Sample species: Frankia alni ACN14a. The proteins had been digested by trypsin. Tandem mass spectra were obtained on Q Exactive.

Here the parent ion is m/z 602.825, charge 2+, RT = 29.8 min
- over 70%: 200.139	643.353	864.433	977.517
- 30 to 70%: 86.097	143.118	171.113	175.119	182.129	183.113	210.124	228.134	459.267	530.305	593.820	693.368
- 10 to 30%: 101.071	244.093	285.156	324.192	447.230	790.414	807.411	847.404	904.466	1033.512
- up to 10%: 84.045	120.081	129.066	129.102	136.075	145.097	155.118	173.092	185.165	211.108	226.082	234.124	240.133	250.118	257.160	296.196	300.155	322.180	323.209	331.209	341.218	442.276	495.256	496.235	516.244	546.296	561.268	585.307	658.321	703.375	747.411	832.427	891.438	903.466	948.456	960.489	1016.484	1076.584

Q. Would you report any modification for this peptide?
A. No.

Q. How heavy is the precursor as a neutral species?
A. Neutral mass: 1203.635 Da; formula: (m/z − 1.00728) × 2.

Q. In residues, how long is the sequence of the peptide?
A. Number of residues: 12.

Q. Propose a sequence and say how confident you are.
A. {"QVIGNYAGAGVR": "confident, 99%"}

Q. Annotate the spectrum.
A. {"immonium Q-NH3": 84.045, "immonium L/I": 86.097, "a1": 101.071, "int(AG)": 129.066, "immonium Y": 136.075, "y1": 175.119, "a2": 200.139, "b2-H2O": 210.124, "b2-NH3": 211.108, "b2": 228.134, "y2-NH3": 257.160, "int(IGN)": 285.156, "b3-H2O": 323.209, "b3-NH3": 324.192, "y3": 331.209, "b3": 341.218, "y5": 459.267, "b5-NH3": 495.256, "y6": 530.305, "p-H2O++": 593.820, "b6-NH3": 658.321, "y7": 693.368, "y8": 807.411, "y9-NH3": 847.404, "y9": 864.433, "y10-NH3": 960.489, "y10": 977.517, "y11": 1076.584}
Looks chimeric with: AVENFPVSGQR/2 at m/z 602.31, with b2 171.113, b3 300.155, y4 447.230, y5 546.296, b5 561.268, y6 643.353, y8 904.466, y9 1033.512